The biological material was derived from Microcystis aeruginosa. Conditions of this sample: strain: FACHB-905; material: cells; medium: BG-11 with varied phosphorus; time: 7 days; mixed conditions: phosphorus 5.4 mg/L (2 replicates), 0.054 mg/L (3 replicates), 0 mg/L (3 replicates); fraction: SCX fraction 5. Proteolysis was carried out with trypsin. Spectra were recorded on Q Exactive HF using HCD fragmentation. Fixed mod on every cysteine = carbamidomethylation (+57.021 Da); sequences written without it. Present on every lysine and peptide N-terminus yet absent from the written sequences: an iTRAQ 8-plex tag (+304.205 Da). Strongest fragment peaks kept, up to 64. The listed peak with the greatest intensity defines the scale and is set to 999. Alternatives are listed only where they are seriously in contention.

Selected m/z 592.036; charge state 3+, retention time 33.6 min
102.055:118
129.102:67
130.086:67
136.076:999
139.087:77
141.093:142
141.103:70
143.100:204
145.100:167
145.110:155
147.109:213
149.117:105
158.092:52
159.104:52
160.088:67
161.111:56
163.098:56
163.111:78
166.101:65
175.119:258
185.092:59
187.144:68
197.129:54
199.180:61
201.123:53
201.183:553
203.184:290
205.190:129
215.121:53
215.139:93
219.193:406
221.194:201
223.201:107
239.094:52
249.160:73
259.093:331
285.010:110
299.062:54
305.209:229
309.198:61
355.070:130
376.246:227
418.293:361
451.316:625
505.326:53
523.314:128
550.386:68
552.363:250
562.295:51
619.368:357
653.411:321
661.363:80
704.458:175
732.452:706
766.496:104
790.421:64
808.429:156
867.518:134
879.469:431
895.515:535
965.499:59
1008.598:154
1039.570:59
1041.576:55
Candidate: ISGGLYIITTK [very strong]
Formula: C68[13C]14H140N18[15N]2O22
Monoisotopic mass: 1773.0861 Da
Intensity explained: 44%
Bond coverage: 9 of 10
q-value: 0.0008
From protein: Flavoprotein (MAE_01310, B0JRA8)
Location: 428-438
Species: Microcystis aeruginosa
Assigned peaks:
136.076 imm. Y
732.452 b5
451.316 y1
895.515 b6
418.293 b1
619.368 b4
653.411 y3
552.363 y2
305.209 intact tag
704.458 a5
1008.598 b7
867.518 a6
766.496 y4
505.326 b2